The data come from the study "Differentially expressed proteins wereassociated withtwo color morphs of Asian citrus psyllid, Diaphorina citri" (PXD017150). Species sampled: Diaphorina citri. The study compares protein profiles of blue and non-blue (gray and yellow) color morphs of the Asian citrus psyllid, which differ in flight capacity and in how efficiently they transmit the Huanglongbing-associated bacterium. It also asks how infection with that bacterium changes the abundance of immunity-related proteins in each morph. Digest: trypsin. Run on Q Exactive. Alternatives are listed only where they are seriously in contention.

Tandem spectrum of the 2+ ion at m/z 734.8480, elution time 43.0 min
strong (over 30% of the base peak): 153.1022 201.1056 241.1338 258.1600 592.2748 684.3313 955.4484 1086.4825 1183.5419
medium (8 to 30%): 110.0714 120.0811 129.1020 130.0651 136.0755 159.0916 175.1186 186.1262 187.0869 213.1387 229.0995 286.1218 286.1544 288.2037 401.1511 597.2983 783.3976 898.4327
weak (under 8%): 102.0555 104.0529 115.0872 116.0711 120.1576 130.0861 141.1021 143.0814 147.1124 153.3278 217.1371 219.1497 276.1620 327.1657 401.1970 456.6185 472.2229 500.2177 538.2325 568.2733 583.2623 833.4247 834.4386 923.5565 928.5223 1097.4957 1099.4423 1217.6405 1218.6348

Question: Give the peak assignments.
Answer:
ion	m/z
y1 +R	175.12
y2 +T	276.16
y5 +GTY	597.30
y6 +S	684.33
y7 +V	783.40
y8 +D	898.43
y9 +G	955.45
y10 +M	1086.48
y11 +P	1183.54
y11++	592.27
b2 +WV	286.15
y11-H2O++	583.26
a2	258.16
internal PM-CO	201.11
internal PM	229.10
internal PMG	286.12
internal PMGD	401.15
internal PMGDV	500.22
Imm-M	104.05
Imm-Y	136.08
Imm-W	159.09

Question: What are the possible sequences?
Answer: WVPMGDVSGTYTR
Estimated confidence: 99%

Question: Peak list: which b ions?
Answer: b2.

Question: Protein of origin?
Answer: Twitchin-like (LOC103512723, A0A3Q0J4R3), residues 373 to 385 (shared; other genes: 1).

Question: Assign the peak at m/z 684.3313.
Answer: That peak, m/z 684.3313, is y6: the last 6 residues (SGTYTR), charge 1+.